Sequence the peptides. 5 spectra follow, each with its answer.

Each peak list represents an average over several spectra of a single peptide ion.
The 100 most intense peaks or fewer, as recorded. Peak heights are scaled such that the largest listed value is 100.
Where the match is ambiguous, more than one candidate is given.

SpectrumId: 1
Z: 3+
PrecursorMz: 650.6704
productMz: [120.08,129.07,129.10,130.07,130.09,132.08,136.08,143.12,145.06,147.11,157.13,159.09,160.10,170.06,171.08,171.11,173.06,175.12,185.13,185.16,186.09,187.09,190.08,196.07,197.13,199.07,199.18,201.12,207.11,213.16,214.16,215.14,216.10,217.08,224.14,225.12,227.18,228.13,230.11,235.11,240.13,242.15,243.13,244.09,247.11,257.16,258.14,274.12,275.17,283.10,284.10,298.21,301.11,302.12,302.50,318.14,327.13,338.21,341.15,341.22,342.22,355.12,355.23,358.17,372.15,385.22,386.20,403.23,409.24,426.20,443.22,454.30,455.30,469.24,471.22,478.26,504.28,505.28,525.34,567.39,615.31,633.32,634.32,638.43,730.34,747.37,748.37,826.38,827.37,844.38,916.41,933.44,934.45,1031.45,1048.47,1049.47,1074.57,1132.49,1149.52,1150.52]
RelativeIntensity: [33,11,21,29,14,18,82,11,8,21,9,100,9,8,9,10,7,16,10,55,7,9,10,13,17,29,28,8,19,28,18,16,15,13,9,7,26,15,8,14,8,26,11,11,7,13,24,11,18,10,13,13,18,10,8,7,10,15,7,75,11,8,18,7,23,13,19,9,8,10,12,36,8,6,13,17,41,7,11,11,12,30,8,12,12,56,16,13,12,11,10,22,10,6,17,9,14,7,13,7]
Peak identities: 147.11 (y1); 275.17 (y2); 403.23 (y3); 504.28 (y4); 633.32 (y5); 747.37 (y6); 933.44 (y7); 1048.47 (y8); 1149.52 (y9); 213.16 (b2); 341.22 (b3); 454.30 (b4); 567.39 (b5); 638.43 (b6); 129.10 (y1-H2O); 130.09 (y1-NH3); 257.16 (y2-H2O); 258.14 (y2-NH3); 385.22 (y3-H2O); 386.20 (y3-NH3); 615.31 (y5-H2O); 730.34 (y6-NH3); 916.41 (y7-NH3); 1031.45 (y8-NH3); 1132.49 (y9-NH3); 185.16 (a2); 157.13 (int(IA-CO)); 185.13 (int(IA)); 199.07 (int(TD-H2O)); 199.18 (int(LI-CO)); 207.11 (int(AY-CO)); 214.16 (int(QL-CO)); 216.10 (int(NE-CO)); 217.08 (int(TD)); 227.18 (int(LI)); 228.13 (int(VQ)); 230.11 (int(TQ)); 235.11 (int(AY)); 242.15 (int(QL)); 244.09 (int(NE)); 274.12 (int(DW-CO)); 298.21 (int(LIA)); 302.12 (int(DW)); 355.23 (int(QLI)); 358.17 (int(TQQ)); 136.08 (immonium Y); 159.09 (immonium W); 160.10 (immonium W M+1); 342.22 (b3 M+1); 455.30 (b4 M+1); 505.28 (y4 M+1); 634.32 (y5 M+1); 748.37 (y6 M+1); 934.45 (y7 M+1); 1049.47 (y8 M+1); 1150.52 (y9 M+1)
Best match: LVQLIAYTDWNETQQK (99%)
Calculated monoisotopic mass: 1948.9894 Da | Intensity explained: 69%

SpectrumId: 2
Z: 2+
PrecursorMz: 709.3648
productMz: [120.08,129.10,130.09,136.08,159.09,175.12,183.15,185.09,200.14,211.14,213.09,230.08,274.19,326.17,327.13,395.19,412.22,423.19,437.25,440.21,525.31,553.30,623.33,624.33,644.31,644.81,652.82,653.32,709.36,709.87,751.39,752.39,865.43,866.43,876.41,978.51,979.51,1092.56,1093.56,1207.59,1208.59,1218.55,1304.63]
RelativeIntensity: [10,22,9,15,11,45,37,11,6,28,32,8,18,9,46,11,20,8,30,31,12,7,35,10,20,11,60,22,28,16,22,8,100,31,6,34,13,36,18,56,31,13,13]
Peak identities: 175.12 (y1); 274.19 (y2); 437.25 (y3); 623.33 (y4); 751.39 (y5); 865.43 (y6); 978.51 (y7); 1092.56 (y8); 1207.59 (y9); 1304.63 (y10); 652.82 (y10++); 211.14 (b2); 326.17 (b3); 440.21 (b4); 553.30 (b5); 644.31 (y10-NH3++); 423.19 (b4-NH3); 183.15 (a2); 412.22 (a4); 525.31 (a5); 709.36 (parent++); 185.09 (int(PD-CO)); 213.09 (int(PD)); 230.08 (int(DN)); 327.13 (int(PDN)); 136.08 (immonium Y); 159.09 (immonium W); 624.33 (y4 M+1); 644.81 (y10-NH3++ M+1); 653.32 (y10++ M+1); 709.87 (parent++ M+1); 752.39 (y5 M+1); 866.43 (y6 M+1); 979.51 (y7 M+1); 1093.56 (y8 M+1); 1208.59 (y9 M+1)
Best match: LPDNINQWYVR (99%)
Calculated monoisotopic mass: 1416.7150 Da | Intensity explained: 92%

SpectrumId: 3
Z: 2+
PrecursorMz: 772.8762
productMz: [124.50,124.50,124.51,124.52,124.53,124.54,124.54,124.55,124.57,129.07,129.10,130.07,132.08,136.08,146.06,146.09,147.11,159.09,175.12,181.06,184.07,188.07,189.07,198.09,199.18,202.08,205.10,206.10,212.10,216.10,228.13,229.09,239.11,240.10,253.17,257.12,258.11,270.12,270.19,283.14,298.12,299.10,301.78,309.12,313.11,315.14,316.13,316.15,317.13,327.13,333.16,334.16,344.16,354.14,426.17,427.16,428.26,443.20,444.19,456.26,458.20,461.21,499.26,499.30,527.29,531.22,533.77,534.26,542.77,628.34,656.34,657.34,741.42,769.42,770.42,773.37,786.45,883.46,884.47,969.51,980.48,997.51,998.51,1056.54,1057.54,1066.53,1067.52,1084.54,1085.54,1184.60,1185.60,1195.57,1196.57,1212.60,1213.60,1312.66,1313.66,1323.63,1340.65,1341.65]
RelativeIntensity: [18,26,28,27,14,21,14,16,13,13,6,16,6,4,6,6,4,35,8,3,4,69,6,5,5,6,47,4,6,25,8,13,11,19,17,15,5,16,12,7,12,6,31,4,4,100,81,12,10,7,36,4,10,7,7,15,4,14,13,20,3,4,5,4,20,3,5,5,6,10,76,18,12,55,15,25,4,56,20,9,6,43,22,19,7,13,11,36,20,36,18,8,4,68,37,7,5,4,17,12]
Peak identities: 205.10 (y1); 333.16 (y2); 461.21 (y3); 270.19 (b2); 456.26 (b4); 527.29 (b5); 656.34 (b6); 769.42 (b7); 883.46 (b8); 997.51 (b9); 499.26 (b9++); 1084.54 (b10); 542.77 (b10++); 1212.60 (b11); 1340.65 (b12); 315.14 (y2-H2O); 316.13 (y2-NH3); 443.20 (y3-H2O); 444.19 (y3-NH3); 531.22 (y4-NH3); 253.17 (b2-NH3); 980.48 (b9-NH3); 1066.53 (b10-H2O); 533.77 (b10-H2O++); 534.26 (b10-NH3++); 1195.57 (b11-NH3); 1323.63 (b12-NH3); 428.26 (a4); 499.30 (a5); 628.34 (a6); 741.42 (a7); 969.51 (a9); 1056.54 (a10); 1184.60 (a11); 1312.66 (a12); 184.07 (int(NS-H2O)); 198.09 (int(SQ-H2O)); 202.08 (int(NS)); 216.10 (int(SQ)); 228.13 (int(LN)); 229.09 (int(NN)); 240.10 (int(GEA-H2O)); 257.12 (int(QQ)); 258.11 (int(GEA)); 344.16 (int(SQQ)); 458.20 (int(NSQQ)); 159.09 (immonium W); 206.10 (y1 M+1); 316.15 (y2-H2O M+1); 317.13 (y2-NH3 M+1); 334.16 (y2 M+1); 657.34 (b6 M+1); 770.42 (b7 M+1); 884.47 (b8 M+1); 998.51 (b9 M+1); 1057.54 (a10 M+1); 1067.52 (b10-H2O M+1); 1085.54 (b10 M+1); 1185.60 (a11 M+1); 1196.57 (b11-NH3 M+1); 1213.60 (b11 M+1); 1313.66 (a12 M+1); 1341.65 (b12 M+1)
Best match: LRGEAELNNSQQW (99%)
Calculated monoisotopic mass: 1543.7379 Da | Intensity explained: 72%

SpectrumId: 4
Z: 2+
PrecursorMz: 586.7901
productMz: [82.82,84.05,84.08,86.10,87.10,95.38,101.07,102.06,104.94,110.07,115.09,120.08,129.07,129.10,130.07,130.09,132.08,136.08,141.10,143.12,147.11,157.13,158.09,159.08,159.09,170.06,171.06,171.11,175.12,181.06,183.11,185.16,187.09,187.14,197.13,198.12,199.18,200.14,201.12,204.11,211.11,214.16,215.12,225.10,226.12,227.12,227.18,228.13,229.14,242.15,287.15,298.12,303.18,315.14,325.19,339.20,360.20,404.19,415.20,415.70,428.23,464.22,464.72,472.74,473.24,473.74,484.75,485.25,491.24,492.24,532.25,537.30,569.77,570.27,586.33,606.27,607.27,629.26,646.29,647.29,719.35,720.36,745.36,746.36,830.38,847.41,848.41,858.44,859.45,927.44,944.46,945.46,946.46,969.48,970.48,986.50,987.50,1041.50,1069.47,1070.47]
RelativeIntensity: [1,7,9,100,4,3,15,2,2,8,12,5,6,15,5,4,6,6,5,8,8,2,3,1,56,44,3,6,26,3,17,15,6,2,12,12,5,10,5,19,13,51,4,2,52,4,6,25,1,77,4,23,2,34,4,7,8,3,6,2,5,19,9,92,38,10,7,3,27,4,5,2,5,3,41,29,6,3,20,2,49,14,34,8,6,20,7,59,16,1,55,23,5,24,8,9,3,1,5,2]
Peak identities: 175.12 (y1); 303.18 (y2); 360.20 (y3); 491.24 (y4); 606.27 (y5); 719.35 (y6); 847.41 (y7); 944.46 (y8); 472.74 (y8++); 158.09 (y1-NH3); 473.24 (y4-H2O); 830.38 (y7-NH3); 415.20 (y7-H2O++); 927.44 (y8-NH3); 464.22 (y8-NH3++); 211.11 (b2-H2O); 201.12 (a2); 339.20 (int(PQI)); 84.05 (immonium Q-NH3); 86.10 (immonium L/I); 101.07 (immonium Q); 87.10 (immonium L/I M+1); 415.70 (y7-H2O++ M+1); 464.72 (y8-NH3++ M+1); 492.24 (y4 M+1); 607.27 (y5 M+1); 720.36 (y6 M+1); 848.41 (y7 M+1); 945.46 (y8 M+1); 946.46 (y8 M+2)
Best match: LN[Deamidated]PQIDMGQR (99%)
Calculated monoisotopic mass: 1171.5656 Da | Intensity explained: 40%

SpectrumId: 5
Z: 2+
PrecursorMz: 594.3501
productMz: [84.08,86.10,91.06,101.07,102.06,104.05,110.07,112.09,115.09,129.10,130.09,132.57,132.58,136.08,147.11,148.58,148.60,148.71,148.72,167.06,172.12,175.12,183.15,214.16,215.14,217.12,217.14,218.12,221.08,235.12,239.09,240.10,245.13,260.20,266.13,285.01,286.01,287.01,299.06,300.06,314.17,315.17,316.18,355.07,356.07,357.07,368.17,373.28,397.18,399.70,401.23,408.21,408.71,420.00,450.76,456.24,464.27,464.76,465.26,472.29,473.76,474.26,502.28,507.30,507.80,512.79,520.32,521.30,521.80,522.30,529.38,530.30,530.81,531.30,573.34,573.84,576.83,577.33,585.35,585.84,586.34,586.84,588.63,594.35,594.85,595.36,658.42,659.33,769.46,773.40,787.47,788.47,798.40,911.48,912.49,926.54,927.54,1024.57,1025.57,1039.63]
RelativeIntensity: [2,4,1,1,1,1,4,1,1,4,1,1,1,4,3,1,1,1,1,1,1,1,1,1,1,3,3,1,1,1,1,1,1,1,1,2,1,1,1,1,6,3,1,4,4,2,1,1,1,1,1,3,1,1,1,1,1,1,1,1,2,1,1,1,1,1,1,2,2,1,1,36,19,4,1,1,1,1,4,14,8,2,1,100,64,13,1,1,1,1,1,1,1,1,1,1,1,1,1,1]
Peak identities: 147.11 (y1); 260.20 (y2); 373.28 (y3); 529.38 (y4); 658.42 (y5); 787.47 (y6); 472.29 (y7++); 245.13 (b2); 401.23 (b3); 659.33 (b5); 408.21 (b6++); 464.76 (b7++); 521.30 (b8++); 129.10 (y1-H2O); 130.09 (y1-NH3); 769.46 (y6-H2O); 926.54 (y7-NH3); 1039.63 (y8-NH3); 520.32 (y8-NH3++); 798.40 (b6-NH3); 399.70 (b6-NH3++); 911.48 (b7-NH3); 456.24 (b7-NH3++); 1024.57 (b8-NH3); 512.79 (b8-NH3++); 217.14 (a2); 585.35 (parent-H2O++); 585.84 (parent-NH3++); 594.35 (parent++); 84.08 (immonium K-NH3); 86.10 (immonium L/I); 102.06 (immonium E); 104.05 (immonium M); 112.09 (immonium R-NH3); 408.71 (b6++ M+1); 465.26 (b7++ M+1); 521.80 (b8++ M+1); 522.30 (b8++ M+2); 586.34 (parent-NH3++ M+1); 586.84 (parent-NH3++ M+2); 594.85 (parent++ M+1); 595.36 (parent++ M+2); 788.47 (y6 M+1); 912.49 (b7-NH3 M+1); 927.54 (y7-NH3 M+1); 1025.57 (b8-NH3 M+1)
Best match: MIREERLLK (99%)
Calculated monoisotopic mass: 1186.6856 Da | Intensity explained: 67%

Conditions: The sample was prepared from Escherichia coli. The fragmentation method was HCD.